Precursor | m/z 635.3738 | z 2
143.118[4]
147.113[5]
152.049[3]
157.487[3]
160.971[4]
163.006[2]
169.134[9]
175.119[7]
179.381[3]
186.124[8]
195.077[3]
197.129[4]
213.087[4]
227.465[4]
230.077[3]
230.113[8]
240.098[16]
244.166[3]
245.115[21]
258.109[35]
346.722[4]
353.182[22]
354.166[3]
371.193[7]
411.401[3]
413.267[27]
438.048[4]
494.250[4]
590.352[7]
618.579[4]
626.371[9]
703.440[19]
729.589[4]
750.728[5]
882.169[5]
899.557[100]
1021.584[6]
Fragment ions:
- 147.113: y1
- 590.352: y6
- 703.440: y7
- 899.557: y9
- 258.109: b2
- 371.193: b3
- 240.098: b2-H2O
- 353.182: b3-H2O
- 354.166: b3-NH3
- 230.113: a2
- 626.371: parent-H2O(2+)
- 169.134: internal PV-CO
- 197.129: internal PV
Putative peptide: QEIPVLGSISVK
Reliability: 90%
Mods: none
Calculated mass: 1268.7340 Da
Bond coverage: 5 of 11
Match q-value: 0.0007
Taxon: Mus musculus
Measured neutral mass: 1268.733 Da
Residues the ladder does not order: Q1-E2, P4-V5, G7-V11

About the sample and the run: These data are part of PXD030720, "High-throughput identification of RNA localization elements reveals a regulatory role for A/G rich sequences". Sample species: Mus musculus. Recorded for this sample: material: RNA pull-down eluate from differentiated neuronal cell lysate; extract: desthiobiotinylated RNA affinity purification. Proteolysis: trypsin. The spectra were recorded on Q Exactive HF. Charge deconvolution was applied to those fragments whose charge was readable.